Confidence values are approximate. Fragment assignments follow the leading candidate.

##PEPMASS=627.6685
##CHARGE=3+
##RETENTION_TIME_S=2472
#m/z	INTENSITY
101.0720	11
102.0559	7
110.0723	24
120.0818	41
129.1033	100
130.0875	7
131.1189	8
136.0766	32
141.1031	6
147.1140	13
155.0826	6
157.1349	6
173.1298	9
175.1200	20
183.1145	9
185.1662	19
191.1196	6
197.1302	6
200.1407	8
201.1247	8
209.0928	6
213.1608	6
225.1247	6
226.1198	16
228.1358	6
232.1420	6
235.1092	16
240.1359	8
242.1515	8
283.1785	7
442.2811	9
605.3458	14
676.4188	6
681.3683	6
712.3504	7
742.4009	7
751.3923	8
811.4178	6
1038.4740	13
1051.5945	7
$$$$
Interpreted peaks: 147.1140: y1+ +K | 242.1515: b2+ +IQ | 129.1033: y1-H2O+ | 130.0875: y1-NH3+ | 811.4178: y14-H2O++ | 225.1247: b2-NH3+ | 101.0720: Imm-Q | 120.0818: Imm-F
Top candidate: IQSLKQSIDFM[Oxidation]ADLQK
Assignment confidence: toss-up
Observed mass: 1879.984 Da

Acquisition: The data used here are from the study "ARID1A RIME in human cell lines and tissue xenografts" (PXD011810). Sample: Homo sapiens. Sample details: treatment: BRG1 immunoprecipitation; extract: chromatin-bound proteins (RIME); method: Q Exactive HF, data-dependent MS2, label-free. Proteins were subjected to digestion with trypsin. Precursors were fragmented using HCD.